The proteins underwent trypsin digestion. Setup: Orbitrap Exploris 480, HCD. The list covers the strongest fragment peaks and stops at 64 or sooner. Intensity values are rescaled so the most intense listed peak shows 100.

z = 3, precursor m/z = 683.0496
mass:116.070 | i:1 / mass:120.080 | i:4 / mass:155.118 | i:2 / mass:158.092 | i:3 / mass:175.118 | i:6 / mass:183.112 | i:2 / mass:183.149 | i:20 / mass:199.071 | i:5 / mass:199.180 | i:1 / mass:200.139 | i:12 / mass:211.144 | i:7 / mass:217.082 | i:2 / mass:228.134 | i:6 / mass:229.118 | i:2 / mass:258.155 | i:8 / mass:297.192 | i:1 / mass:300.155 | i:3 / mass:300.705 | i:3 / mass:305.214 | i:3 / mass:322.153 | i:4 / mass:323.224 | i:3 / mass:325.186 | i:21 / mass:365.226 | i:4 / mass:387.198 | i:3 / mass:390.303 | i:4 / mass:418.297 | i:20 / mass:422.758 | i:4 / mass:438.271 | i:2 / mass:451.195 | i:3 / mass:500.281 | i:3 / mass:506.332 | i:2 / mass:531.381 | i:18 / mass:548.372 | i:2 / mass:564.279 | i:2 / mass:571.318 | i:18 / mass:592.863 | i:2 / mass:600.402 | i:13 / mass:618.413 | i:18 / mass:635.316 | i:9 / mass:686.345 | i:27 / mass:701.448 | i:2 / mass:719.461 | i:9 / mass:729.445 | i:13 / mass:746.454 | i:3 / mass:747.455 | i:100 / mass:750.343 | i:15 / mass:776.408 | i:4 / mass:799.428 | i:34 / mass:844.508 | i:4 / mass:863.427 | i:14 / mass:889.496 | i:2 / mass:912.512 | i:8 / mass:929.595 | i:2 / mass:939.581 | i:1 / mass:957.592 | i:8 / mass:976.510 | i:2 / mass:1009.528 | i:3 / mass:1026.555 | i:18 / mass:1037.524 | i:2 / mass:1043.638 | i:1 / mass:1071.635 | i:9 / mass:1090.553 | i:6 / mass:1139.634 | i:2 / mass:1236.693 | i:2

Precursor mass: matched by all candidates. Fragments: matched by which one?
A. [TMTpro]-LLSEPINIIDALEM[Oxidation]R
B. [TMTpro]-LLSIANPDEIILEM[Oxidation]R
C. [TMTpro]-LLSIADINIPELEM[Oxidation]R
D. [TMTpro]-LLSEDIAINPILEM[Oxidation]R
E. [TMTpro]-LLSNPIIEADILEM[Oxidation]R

Final answer: A, [TMTpro]-LLSEPINIIDALEM[Oxidation]R.

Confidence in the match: 99%
Peak labels: 175.118 = y1, 322.153 = y2, 451.195 = y3, 564.279 = y4, 635.316 = y5, 750.343 = y6, 863.427 = y7, 976.510 = y8, 1090.553 = y9, 418.297 = b1, 531.381 = b2, 618.413 = b3, 747.455 = b4, 844.508 = b5, 957.592 = b6, 1071.635 = b7, 158.092 = y1-NH3, 258.155 = y2-CH4SO, 387.198 = y3-CH4SO, 500.281 = y4-CH4SO, 571.318 = y5-CH4SO, 686.345 = y6-CH4SO, 799.428 = y7-CH4SO, 912.512 = y8-CH4SO, 1026.555 = y9-CH4SO, 1139.634 = y10-CH4SO, 1236.693 = y11-CH4SO, 600.402 = b3-H2O, 729.445 = b4-H2O, 939.581 = b6-H2O, 390.303 = a1, 719.461 = a4, 929.595 = a6, 1043.638 = a7, 183.149 = int(PI-CO), 199.071 = int(SE-H2O), 200.139 = int(IN-CO), 211.144 = int(PI), 217.082 = int(SE), 228.134 = int(IN), 229.118 = int(ID), 300.155 = int(IDA), 325.186 = int(PIN), 438.271 = int(PINI), 305.214 = cleaved tag